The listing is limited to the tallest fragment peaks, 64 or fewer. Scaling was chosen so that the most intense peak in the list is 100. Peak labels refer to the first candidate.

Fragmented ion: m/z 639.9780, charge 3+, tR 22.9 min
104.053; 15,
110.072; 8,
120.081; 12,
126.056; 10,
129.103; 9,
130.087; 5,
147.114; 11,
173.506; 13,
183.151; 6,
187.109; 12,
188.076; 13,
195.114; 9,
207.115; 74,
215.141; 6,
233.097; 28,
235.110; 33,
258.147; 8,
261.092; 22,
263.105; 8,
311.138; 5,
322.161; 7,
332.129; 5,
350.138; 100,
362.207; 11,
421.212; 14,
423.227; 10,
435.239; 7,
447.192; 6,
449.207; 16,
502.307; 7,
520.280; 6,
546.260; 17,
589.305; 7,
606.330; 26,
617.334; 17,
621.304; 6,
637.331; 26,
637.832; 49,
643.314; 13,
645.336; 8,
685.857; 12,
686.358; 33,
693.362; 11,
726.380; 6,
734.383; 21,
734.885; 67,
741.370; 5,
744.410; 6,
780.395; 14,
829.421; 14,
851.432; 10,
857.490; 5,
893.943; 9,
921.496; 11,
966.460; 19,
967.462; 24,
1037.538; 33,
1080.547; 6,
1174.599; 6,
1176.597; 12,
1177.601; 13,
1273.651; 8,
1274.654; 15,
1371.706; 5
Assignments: [(147.114, "y1"), (423.227, "y3"), (1037.538, "y8"), (1174.599, "y9"), (829.421, "y14 2+"), (893.943, "y15 2+"), (261.092, "b2"), (332.129, "b3"), (129.103, "y1-H2O"), (130.087, "y1-NH3"), (258.147, "y2-H2O"), (233.097, "a2"), (104.053, "imm. M"), (110.072, "imm. H"), (120.081, "imm. F")]
Best candidate: MEADPSLHPLFEQFEK
Estimated probability: 99%
Mods: none
Molecular formula: C87H128N20O27S
Mass error: +7.5 ppm
Matched intensity: 19%
Bonds covered: 7 of 15
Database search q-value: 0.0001
Source protein: 26S proteasome regulatory subunit RPN9 (RPN9, Q04062)
Protein positions: 16-31
Observed mass: 1916.912 Da

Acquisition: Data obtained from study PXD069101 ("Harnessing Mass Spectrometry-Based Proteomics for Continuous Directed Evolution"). Derived from Saccharomyces cerevisiae. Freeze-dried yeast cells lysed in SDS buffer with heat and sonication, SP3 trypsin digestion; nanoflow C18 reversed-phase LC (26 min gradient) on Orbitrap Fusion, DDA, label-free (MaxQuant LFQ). The peptides come from proteins digested with trypsin. Fragmentation technique: HCD.